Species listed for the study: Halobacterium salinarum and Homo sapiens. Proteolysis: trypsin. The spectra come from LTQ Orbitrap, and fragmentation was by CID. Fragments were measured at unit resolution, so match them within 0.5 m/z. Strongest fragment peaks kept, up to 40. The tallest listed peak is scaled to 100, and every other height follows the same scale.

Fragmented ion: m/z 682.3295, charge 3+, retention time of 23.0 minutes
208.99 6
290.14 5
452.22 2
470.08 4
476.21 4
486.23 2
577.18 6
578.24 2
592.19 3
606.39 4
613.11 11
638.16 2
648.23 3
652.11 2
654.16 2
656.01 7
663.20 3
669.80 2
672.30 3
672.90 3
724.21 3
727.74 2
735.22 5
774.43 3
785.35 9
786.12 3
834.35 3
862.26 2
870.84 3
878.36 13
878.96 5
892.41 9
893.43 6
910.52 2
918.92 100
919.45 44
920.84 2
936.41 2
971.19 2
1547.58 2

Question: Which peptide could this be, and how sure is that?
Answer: AHPGVEVGDIVHVSGDADDR (99%)

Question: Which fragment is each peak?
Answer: b2 at 208.99 | y2 at 290.14 | y4 at 476.21 | y11^2+ at 592.19 | b12^2+ at 606.39 | y18^3+ at 613.11 | y6 at 648.23 | b13^2+ at 656.01 | b7-H2O at 672.30 | y7 at 735.22 | b16^2+ at 785.35 | y8 at 834.35 | b9 at 862.26 | b18^2+ at 878.36 | y18^2+ at 918.92

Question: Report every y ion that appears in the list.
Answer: y2, y4, y6, y7, y8, y11 and y18.